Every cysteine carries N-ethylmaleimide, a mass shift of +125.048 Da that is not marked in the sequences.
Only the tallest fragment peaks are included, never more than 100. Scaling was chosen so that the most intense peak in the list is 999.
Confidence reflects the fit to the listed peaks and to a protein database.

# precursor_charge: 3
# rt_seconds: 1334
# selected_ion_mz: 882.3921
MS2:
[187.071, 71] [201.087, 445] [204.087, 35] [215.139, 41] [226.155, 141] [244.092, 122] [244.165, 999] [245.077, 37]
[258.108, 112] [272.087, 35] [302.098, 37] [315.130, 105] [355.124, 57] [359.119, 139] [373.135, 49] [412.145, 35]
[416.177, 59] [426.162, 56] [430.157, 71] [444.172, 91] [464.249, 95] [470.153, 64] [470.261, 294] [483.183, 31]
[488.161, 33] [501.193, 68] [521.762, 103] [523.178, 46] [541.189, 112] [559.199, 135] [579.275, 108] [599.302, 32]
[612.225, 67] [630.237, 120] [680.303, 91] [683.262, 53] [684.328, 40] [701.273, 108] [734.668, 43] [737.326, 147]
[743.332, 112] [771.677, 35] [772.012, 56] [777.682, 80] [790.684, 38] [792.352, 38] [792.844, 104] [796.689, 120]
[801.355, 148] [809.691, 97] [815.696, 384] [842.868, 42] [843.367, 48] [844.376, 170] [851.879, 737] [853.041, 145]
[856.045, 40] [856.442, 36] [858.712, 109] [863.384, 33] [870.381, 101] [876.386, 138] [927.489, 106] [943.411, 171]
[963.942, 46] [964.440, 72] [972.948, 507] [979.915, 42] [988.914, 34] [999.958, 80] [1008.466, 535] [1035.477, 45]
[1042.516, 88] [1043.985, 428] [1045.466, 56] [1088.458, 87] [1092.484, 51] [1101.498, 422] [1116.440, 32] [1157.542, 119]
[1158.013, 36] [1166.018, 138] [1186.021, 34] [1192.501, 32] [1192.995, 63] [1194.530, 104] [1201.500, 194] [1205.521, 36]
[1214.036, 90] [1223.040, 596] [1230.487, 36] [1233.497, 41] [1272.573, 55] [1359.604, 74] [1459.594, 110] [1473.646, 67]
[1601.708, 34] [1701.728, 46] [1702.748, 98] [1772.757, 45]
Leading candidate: AEGGEDAAK[GG]TQNSDDDATREPEPK, probability 0.99
Mods: a diglycine remnant of ubiquitin on K9; Calculated monoisotopic mass: 2644.1485 Da; Precursor mass error: +2.3 ppm; Intensity explained: 83%; Bonds covered: 19 of 23; From protein: Proteasomal ubiquitin receptor ADRM1 homolog (rpn-13, Q09289); Residues: 339-362; Measured neutral mass: 2644.154 Da; Order not shown by the fragments: A17-R19, P21-E22, P23-K24
Ion assignments:
187.071: int EG
201.087: b2
226.155: y2-H2O
244.092: int EGG
244.165: y2
245.077: int ED
258.108: b3
302.098: int GED
315.130: b4
359.119: int GGED
373.135: int EGGE
416.177: a5
426.162: b5-H2O
444.172: b5
464.249: y8++
470.261: y4
521.762: y9++
541.189: b6-H2O
559.199: b6
579.275: y10++
599.302: y5
612.225: b7-H2O
630.237: b7
680.303: y12++
683.262: b8-H2O
701.273: b8
737.326: y13++
792.352: y14-H2O++
792.844: y14-NH3++
796.689: y21+++
801.355: y14++
815.696: y22+++
842.868: y15-H2O++
843.367: y15-NH3++
851.879: y15++
858.712: y23+++
876.386: p-H2O+++
927.489: y8
943.411: b9
963.942: y16-H2O++
964.440: y16-NH3++
972.948: y16++
999.958: y17-NH3++
1008.466: y17++
1035.477: y18-NH3++
1042.516: y9
1043.985: y18++
1088.458: b20++
1092.484: y19-H2O++
1101.498: y19++
1157.542: y10
1166.018: y20++
1186.021: y21-NH3++
1192.501: b22-H2O++
1192.995: b22-NH3++
1194.530: y21++
1201.500: b22++
1214.036: y22-H2O++
1223.040: y22++
1272.573: y11
1359.604: y12
1473.646: y13
1601.708: y14
1702.748: y15

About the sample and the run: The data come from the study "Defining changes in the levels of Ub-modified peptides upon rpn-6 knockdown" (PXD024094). The sample originates from Caenorhabditis elegans. Recorded for this sample: material: whole worms; genotype: wild type; time: day 5 of adulthood; extract: diGly (K-ε-GG) peptide enrichment; treatment: vector RNAi (control). The protease used was trypsin. Instrument = Q Exactive HF; fragmentation = HCD.